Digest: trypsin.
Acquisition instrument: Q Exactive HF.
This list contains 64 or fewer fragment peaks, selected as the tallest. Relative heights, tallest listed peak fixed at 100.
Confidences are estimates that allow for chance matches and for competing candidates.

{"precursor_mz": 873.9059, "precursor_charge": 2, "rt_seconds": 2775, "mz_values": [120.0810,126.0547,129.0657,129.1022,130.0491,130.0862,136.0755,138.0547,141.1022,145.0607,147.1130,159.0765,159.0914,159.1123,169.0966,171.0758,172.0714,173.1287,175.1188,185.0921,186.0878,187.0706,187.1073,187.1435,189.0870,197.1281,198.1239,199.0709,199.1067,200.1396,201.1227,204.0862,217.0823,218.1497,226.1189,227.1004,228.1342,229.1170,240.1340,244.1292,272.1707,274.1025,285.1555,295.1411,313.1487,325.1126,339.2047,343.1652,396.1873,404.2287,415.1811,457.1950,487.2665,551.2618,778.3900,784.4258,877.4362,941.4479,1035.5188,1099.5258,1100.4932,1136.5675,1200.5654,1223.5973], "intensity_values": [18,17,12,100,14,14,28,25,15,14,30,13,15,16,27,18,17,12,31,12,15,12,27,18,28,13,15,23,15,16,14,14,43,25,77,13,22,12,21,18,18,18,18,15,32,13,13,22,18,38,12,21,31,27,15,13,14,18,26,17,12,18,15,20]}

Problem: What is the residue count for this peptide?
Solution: Its length is 16 residues.

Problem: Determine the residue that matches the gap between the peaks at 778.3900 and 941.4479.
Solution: Spacing 163.0579 -> tyrosine (Y), residue mass 163.0633.

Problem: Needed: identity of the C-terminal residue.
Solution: K = lysine.

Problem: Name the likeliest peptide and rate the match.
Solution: GSVSESTGTYNLM[Oxidation]WAK (secure, 99%)

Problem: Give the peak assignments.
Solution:
y1-H2O 129.1022
b3-H2O 226.1189
y3 404.2287
b4-H2O 313.1487
y4-CH4SO 487.2665
y1 147.1130
Imm-Y 136.0755
y4 551.2618
y9-CH4SO 1035.5188
y2 218.1497
y11-CH4SO 1223.5973
b3 244.1292
y10-CH4SO 1136.5675
y7 941.4479
y9 1099.5258
y2-H2O 200.1396
y10 1200.5654
y6 778.3900
Imm-W 159.0914
y1-NH3 130.0862
b2 145.0607
y2-NH3 201.1227

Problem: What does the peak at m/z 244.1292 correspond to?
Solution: m/z 244.1292: b3, the first 3 residues (GSV), charge 1+.

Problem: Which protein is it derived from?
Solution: Glucan endo-1,3-beta-D-glucosidase 1 (Aud_010587, A0A8E0V1Y1, Aspergillus udagawae), residues 552 to 567; the same sequence is also encoded elsewhere (other genes: 3).